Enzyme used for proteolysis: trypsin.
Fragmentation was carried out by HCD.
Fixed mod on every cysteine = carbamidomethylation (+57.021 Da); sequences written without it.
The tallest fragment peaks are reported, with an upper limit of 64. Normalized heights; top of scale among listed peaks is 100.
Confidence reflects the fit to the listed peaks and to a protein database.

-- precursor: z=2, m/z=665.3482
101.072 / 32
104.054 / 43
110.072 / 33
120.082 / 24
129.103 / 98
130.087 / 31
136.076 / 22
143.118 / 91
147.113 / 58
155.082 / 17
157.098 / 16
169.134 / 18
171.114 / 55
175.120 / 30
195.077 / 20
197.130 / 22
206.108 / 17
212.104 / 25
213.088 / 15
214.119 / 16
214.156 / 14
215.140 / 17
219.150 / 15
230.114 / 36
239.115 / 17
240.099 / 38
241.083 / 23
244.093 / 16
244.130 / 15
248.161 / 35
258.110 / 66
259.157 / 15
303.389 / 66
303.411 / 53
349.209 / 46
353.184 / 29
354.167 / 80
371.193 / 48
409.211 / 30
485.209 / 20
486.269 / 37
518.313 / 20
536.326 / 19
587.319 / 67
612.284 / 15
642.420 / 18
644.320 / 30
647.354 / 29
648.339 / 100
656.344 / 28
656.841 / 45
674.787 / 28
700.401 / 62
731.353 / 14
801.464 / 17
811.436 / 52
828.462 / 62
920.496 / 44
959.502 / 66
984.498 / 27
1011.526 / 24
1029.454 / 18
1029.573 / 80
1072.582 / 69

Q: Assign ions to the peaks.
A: 147.113 = y1, 248.161 = y2, 349.209 = y3, 486.269 = y4, 587.319 = y5, 700.401 = y6, 828.462 = y7, 959.502 = y8, 1072.582 = y9, 258.110 = b2, 371.193 = b3, 129.103 = y1-H2O, 130.087 = y1-NH3, 811.436 = y7-NH3, 240.099 = b2-H2O, 241.083 = b2-NH3, 353.184 = b3-H2O, 354.167 = b3-NH3, 485.209 = b4-NH3, 612.284 = b5-H2O, 101.072 = a1, 230.114 = a2, 656.344 = precursor-H2O++, 656.841 = precursor-NH3++, 197.130 = internal LT-H2O, 215.140 = internal LT, 239.115 = internal TH, 104.054 = M immonium, 110.072 = H immonium

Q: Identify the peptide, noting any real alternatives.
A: QELMQLTHTTK
Confidence: secure, 99%
Other candidates: -

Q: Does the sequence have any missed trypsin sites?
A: Count: 0.

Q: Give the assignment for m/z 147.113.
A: Ion: y1. m/z: 147.113. Corresponds to the last residue (K), charge 1+.

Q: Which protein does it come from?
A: Large ribosomal subunit protein mL42 (mRpL42, Q7K0A0), residues 92 to 102.